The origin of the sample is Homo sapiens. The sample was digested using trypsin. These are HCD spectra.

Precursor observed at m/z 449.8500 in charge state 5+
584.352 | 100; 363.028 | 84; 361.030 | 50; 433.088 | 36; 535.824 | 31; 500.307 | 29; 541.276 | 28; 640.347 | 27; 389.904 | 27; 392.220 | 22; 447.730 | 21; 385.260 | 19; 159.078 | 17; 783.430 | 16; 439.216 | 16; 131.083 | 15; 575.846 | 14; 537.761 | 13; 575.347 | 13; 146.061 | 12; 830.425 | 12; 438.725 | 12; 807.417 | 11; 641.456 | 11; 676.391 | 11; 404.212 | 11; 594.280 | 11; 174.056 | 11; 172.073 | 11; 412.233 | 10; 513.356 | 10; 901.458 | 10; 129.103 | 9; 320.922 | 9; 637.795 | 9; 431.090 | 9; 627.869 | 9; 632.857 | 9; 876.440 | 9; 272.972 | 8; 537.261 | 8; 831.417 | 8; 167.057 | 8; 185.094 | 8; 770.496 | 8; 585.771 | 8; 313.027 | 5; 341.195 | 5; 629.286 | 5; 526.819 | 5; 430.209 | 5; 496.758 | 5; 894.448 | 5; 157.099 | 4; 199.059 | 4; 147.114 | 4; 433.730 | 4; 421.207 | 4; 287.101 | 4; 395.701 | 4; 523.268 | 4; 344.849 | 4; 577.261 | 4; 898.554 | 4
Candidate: SQQHVNLSPSPATQEKKPIR
How sure: almost certain, 99%
Molecular formula: C96H161N31O31 | Calculated mass: 2244.1975 Da | Backbone bonds with an ion: 11 of 19 | From protein: Transmembrane protein 200A (TMEM200A, Q86VY9) | Location: 22-41 | Measured neutral mass: 2244.214 Da
Peaks accounted for: 385.26 is y3 | 389.90 is y10+++ | 395.70 is b7-NH3++ | 404.21 is b7++ | 438.73 is b8-H2O++ | 439.22 is b8-NH3++ | 447.73 is b8++ | 500.31 is y8++ | 513.36 is y4 | 526.82 is y9-H2O++ | 535.82 is y9++ | 575.35 is y10-H2O++ | 575.85 is y10-NH3++ | 584.35 is y10++ | 627.87 is y11++ | 641.46 is y5 | 676.39 is y12++ | 770.50 is y6 | 807.42 is b7 | 876.44 is b8-H2O | 894.45 is b8 | 898.55 is y7